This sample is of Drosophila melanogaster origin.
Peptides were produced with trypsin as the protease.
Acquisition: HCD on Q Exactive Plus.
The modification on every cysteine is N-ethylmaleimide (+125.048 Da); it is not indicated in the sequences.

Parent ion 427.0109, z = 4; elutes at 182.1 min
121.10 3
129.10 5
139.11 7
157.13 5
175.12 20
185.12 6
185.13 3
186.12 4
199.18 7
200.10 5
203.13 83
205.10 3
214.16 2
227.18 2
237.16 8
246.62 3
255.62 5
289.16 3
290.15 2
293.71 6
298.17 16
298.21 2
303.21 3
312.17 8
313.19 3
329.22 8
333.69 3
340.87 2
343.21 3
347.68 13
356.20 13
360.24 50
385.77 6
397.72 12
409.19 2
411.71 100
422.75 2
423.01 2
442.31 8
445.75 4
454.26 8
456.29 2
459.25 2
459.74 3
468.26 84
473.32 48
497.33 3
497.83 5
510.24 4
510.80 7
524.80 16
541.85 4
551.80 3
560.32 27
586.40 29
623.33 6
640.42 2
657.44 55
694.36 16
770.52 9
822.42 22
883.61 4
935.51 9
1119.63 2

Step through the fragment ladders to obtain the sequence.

Since the precursor at m/z 427.0109 has charge 4+, its neutral mass is 1704.014 Da.

y-ion ladder, read starting at the C-terminus, from H2O plus a proton (19.018):
y1 175.12: +156.10 = R
y2 303.21: +128.09 = K
y3 360.24: +57.03 = G
y4 473.32: +113.08 = L/I
y5 586.40: +113.08 = L/I
y6 657.44: +71.04 = A
y7 770.52: +113.08 = L/I
y8 883.61: +113.09 = L/I
From the last y ion to the intact peptide (MH+): 821.41 = a gap, not read here

b series, N-terminal residue first, counted from a proton (1.007):
b? 409.19: +408.18 = a gap, not read here
b? 510.24: +101.05 = T
b? 623.33: +113.09 = L/I
b? 694.36: +71.03 = A
b? 822.42: +128.06 = Q
b? 935.51: +113.09 = L/I
b? 1119.63: +184.12 = a gap that may be A + L/I (this step gives no order)

That gives <gap 408.18>TLAQLLALLGKR; these steps do not settle the rest. L stands for leucine or isoleucine, which have the same mass.

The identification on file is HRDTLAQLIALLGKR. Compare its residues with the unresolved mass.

The gap of 408.18 is HRD, calculated 408.187.
The whole peptide comes to 1704.016 Da, against 1704.014 measured.

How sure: confident
Annotation: 157.13 internal-LA-CO, 175.12 y1, 185.13 internal-LA, 186.12 internal-GK, 199.18 internal-LI-CO, 200.10 internal-AQ, 205.10 b3²⁺, 227.18 internal-LI, 237.16 y4²⁺, 246.62 b4-H2O²⁺, 255.62 b4²⁺, 293.71 y5²⁺, 298.21 internal-LIA, 303.21 y2, 312.17 b5²⁺, 313.19 internal-LAQ, 329.22 y6²⁺, 343.21 y3-NH3, 347.68 b6²⁺, 360.24 y3, 385.77 y7²⁺, 409.19 b3, 411.71 b7²⁺, 422.75 p-NH3⁴⁺, 423.01 p-NH3⁴⁺+i, 442.31 y8²⁺, 456.29 y4-NH3, 459.25 b8-H2O²⁺, 459.74 b8-NH3²⁺, 468.26 b8²⁺, 473.32 y4, 497.83 y9-NH3²⁺, 510.24 b4, 524.80 b9²⁺, 541.85 y10²⁺, 551.80 b10-NH3²⁺, 560.32 b10²⁺, 586.40 y5, 623.33 b5, 640.42 y6-NH3, 657.44 y6, 694.36 b6, 770.52 y7, 822.42 b7, 883.61 y8, 935.51 b8, 1119.63 b10